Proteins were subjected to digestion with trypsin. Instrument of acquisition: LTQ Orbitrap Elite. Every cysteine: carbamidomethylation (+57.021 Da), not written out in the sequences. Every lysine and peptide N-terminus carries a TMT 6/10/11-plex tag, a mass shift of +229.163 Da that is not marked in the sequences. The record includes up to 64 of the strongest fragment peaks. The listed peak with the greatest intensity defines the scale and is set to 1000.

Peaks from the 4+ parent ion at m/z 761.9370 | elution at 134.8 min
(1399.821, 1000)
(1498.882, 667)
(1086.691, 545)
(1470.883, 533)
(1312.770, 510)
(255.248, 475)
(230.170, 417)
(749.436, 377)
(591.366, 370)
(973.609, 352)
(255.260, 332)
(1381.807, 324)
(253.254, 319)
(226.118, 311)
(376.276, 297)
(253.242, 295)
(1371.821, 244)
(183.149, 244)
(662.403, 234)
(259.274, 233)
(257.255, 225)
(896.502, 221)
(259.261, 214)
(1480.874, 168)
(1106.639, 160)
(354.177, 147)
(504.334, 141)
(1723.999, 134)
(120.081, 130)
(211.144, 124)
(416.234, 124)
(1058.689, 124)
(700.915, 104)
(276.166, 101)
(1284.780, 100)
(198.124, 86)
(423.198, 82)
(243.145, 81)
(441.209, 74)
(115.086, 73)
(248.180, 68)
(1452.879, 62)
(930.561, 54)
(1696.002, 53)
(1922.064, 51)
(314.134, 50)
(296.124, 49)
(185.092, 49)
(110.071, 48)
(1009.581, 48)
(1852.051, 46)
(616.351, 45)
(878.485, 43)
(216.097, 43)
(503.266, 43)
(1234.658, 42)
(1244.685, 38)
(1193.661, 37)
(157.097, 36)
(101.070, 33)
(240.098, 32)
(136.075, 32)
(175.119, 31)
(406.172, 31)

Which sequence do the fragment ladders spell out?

A neutral mass of 3043.719 Da follows from the precursor at m/z 761.9370 with charge 4+.

y ions: C-terminus first, starting mass water plus a proton (19.018):
y1 376.276: +357.258 = K(+229.16)
y2 504.334: +128.058 = Q
y3 591.366: +87.032 = S
y4 662.403: +71.037 = A
y5 749.436: +87.033 = S
y6 896.502: +147.066 = F
y7 1009.581: +113.079 = L/I
y8 1106.639: +97.058 = P
y9 1193.661: +87.022 = S
Mass difference, last y ion to MH+: 1851.07 = a gap, left open

b series, read from the N-terminus, starting from a proton (1.007):
b? 416.234: +415.227 = a gap consistent with W, or A + D, or E + G, after taking off the terminal +229.16
b? 503.266: +87.032 = S
b? 616.351: +113.085 = L/I
b? 973.609: +357.258 = K(+229.16)
b? 1086.691: +113.082 = L/I
b? 1399.821: +313.130 = a gap, left open
b? 1498.882: +99.061 = V
b? 1723.999: +225.117 = a gap consistent with P + Q
b? 1852.051: +128.052 = Q

That gives [415.227]SLKL[313.130]V[225.117]QSPLFSASQK; these steps do not settle the rest. Each L may be isoleucine.

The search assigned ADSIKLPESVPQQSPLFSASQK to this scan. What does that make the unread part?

415.227: (+229.16)-AD, 415.227 by calculation
313.130: PES, 313.127 by calculation
225.117: PQ, 225.111 by calculation
Total: 3043.716 Da calculated, 3043.719 Da from the precursor.

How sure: 99%
Peak assignments: 101.070 = imm(Q), 120.081 = imm(F), 157.097 = SP-CO internal, 183.149 = LP-CO internal, 185.092 = SP internal, 198.124 = PQ-CO internal, 211.144 = LP internal, 216.097 = QS internal, 226.118 = PQ internal, 230.170 = whole tag, 296.124 = PES-H2O internal, 314.134 = PES internal, 354.177 = PQQ internal, 376.276 = y1, 416.234 = b2, 441.209 = PQQS internal, 503.266 = b3, 504.334 = y2, 591.366 = y3, 616.351 = b4, 662.403 = y4, 749.436 = y5, 878.485 = y6-H2O, 896.502 = y6, 973.609 = b5, 1009.581 = y7, 1086.691 = b6, 1106.639 = y8, 1193.661 = y9, 1371.821 = a9, 1381.807 = b9-H2O, 1399.821 = b9, 1470.883 = a10, 1480.874 = b10-H2O, 1498.882 = b10, 1696.002 = a12, 1723.999 = b12, 1852.051 = b13, 1922.064 = b14-NH3